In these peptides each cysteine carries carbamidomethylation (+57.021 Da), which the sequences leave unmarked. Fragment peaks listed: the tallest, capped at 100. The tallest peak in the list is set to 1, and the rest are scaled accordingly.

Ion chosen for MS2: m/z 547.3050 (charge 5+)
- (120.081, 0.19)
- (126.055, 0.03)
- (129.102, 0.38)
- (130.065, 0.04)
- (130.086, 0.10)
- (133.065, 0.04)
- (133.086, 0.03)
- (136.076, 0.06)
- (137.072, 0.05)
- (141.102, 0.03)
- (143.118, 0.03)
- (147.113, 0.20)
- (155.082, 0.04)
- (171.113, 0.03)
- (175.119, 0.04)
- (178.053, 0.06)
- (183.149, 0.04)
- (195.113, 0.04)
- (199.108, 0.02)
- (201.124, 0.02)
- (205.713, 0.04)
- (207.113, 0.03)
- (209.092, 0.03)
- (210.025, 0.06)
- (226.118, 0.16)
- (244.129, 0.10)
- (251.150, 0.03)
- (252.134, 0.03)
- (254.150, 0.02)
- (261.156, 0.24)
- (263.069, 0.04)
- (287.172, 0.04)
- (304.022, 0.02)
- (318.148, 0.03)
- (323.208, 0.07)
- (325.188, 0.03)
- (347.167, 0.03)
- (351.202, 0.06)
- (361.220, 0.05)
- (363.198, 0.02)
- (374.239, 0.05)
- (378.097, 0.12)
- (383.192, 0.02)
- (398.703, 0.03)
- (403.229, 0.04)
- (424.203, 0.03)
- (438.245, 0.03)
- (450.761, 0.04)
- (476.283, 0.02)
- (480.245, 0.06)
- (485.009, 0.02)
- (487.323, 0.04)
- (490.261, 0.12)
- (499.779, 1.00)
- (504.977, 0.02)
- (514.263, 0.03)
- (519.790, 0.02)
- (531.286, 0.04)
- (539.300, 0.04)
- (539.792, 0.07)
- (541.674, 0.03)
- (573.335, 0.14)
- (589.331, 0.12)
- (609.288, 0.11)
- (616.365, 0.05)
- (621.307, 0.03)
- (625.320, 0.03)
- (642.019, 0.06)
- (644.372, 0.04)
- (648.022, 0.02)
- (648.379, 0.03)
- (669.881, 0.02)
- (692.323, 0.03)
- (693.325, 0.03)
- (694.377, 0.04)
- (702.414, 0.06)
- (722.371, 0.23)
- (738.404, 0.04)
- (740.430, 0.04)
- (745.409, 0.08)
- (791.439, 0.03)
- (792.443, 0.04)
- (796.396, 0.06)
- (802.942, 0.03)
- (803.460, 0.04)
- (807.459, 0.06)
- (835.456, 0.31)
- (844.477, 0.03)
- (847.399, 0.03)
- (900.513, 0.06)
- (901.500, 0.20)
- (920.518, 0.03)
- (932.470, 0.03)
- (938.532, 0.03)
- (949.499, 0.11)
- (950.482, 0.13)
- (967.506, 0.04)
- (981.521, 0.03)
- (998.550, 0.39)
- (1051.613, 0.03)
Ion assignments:
147.113 y1 +K
403.229 y4 +NAA
531.286 y5 +Q
644.372 y6 +L
791.439 y7 +F
669.881 y12^2
438.245 b4
648.379 b6 +PI
519.790 b9^2 +KFD
802.942 b14^2
648.022 b17^3 +HLS
129.102 y1-H2O
130.086 y1-NH3
201.124 y2-NH3
514.263 y5-NH3
120.081 F immonium
Top hit: RPPSPIKFDLNEPLHLSFLQNAAK
Estimated confidence: high
Could also be: -
Calculated mass: 2731.4810 Da
Error: +2.8 ppm
Share of listed intensity explained: 17%
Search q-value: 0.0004
Taxon: Homo sapiens
Measured neutral mass: 2731.489 Da

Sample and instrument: The specimen is from Homo sapiens. Single oocytes lysed in RapiGest, reduced with DTT, alkylated with iodoacetamide, digested with trypsin, desalted on StageTips; label-free LC-MS/MS on a Q Exactive HF. Sample details: material: oocyte (single cell); time: germinal vesicle stage; treatment: none (immature). Digestion was done with trypsin. The mass spectrometer used was Q Exactive HF, with HCD as the fragmentation method.